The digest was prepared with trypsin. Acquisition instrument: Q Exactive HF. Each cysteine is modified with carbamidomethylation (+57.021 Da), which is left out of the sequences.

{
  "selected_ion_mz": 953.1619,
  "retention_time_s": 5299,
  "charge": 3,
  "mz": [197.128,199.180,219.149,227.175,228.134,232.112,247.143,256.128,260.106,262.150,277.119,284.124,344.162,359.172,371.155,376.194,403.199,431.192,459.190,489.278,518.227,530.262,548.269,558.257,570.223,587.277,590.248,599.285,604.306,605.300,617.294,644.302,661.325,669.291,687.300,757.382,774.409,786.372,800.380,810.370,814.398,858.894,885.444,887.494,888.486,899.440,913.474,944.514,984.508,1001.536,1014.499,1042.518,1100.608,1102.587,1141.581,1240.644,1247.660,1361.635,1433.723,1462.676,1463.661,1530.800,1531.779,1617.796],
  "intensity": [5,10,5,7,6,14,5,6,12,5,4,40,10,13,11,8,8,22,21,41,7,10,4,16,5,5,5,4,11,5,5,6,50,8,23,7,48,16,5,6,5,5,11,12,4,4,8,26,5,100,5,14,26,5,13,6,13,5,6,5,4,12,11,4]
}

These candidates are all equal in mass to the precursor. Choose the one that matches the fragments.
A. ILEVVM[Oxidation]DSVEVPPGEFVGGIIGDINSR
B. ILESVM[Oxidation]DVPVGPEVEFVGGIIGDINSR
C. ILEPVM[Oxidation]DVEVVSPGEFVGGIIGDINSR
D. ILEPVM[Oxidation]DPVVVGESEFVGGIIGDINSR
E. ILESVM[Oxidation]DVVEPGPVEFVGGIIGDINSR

Pick C, ILEPVM[Oxidation]DVEVVSPGEFVGGIIGDINSR. Matching the b and y ions to the spectrum gives 14 for A, 12 for B, 19 for C, 13 for D and 12 for E.

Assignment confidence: almost certain
Marked peaks: {"197.13": "internal PV", "199.18": "a2", "219.15": "internal FV-CO", "227.18": "b2", "228.13": "internal IN", "247.14": "internal FV", "262.15": "y2", "277.12": "internal EF", "284.12": "internal PGE", "344.16": "internal PVM[Oxidation]", "359.17": "y3-NH3", "371.16": "internal SPGE", "376.19": "y3", "431.19": "internal PGEF", "459.19": "internal PVM[Oxidation]D", "489.28": "y4", "530.26": "internal PGEFV", "558.26": "internal PVM[Oxidation]DV", "587.28": "y5-NH3", "604.31": "y5", "644.30": "y6-NH3", "661.33": "y6", "687.30": "internal PVM[Oxidation]DVE", "757.38": "y7-NH3", "774.41": "y7", "814.40": "b7", "887.49": "y8", "913.47": "b8", "944.51": "y9", "984.51": "y10-NH3", "1001.54": "y10", "1042.52": "b9", "1100.61": "y11", "1141.58": "b10", "1240.64": "b11", "1247.66": "y12", "1433.72": "y14", "1530.80": "y15"}